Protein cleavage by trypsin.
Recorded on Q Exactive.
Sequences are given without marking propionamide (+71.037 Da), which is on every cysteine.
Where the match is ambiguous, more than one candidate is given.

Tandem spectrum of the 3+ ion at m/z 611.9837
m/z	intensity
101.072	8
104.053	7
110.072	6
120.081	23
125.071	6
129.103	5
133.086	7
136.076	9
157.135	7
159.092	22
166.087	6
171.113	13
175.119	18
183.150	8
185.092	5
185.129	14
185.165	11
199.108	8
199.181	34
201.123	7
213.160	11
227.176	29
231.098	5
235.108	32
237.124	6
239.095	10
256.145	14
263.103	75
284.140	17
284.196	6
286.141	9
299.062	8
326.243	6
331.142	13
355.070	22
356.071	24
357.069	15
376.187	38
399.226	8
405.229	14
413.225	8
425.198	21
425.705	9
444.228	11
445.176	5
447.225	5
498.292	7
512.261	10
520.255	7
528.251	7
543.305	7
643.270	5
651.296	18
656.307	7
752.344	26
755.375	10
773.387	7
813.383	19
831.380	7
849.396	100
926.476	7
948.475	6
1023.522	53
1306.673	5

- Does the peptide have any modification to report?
  Negative.

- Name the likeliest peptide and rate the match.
  MAQLVTELVPTMDMVR (99%)

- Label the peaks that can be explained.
  101.072 immonium Q; 104.053 immonium M; 175.119 y1; 331.142 b3; 405.229 y3; 425.198 y7++; 444.228 b4; 445.176 internal PTMD; 520.255 y4; 651.296 y5; 752.344 y6; 755.375 b7-H2O; 773.387 b7; 831.380 y7-H2O; 849.396 y7
Probable second peptide in the scan: LLVLSPWPLGLDDTHR [z=3] - 227.176 b2; 326.243 b3; 413.225 y3; 528.251 y4; 813.383 y7; 926.476 y8; 1023.522 y9